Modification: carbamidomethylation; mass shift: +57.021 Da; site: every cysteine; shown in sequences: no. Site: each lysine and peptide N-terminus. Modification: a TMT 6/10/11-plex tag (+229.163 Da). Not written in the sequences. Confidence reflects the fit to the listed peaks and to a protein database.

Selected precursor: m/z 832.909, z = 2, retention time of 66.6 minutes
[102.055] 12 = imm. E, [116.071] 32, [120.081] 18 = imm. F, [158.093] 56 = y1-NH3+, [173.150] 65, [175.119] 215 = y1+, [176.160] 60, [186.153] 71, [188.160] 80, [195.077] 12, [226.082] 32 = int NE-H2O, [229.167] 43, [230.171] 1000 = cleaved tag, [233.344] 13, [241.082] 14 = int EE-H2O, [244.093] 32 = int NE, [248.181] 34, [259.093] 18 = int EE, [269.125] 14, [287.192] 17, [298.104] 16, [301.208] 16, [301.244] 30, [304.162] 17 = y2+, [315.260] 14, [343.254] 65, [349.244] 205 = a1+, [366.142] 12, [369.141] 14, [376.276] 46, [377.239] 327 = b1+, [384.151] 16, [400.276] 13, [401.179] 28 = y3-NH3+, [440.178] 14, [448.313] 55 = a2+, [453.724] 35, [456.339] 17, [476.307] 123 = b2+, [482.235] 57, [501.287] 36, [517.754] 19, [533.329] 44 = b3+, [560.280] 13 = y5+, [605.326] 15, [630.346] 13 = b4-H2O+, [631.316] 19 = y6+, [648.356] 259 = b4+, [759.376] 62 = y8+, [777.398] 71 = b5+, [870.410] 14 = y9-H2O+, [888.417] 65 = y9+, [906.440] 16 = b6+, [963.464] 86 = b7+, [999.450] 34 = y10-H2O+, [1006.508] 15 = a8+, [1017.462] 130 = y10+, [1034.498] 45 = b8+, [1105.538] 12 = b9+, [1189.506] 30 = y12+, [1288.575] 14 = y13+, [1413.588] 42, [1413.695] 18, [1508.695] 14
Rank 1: FVGDEEGAAAANER
ID confidence: 99%
Runners-up: none
Cleavages seen: 11 of 13
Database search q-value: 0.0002
Precursor neutral mass: 1663.803 Da
Residues the ladder does not order: A10-N12

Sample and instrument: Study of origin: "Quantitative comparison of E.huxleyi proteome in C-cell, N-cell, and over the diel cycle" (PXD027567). Sample origin: Emiliania huxleyi. Proteins were proteolysed with trypsin. The spectra come from Q Exactive HF, and fragmentation was by HCD.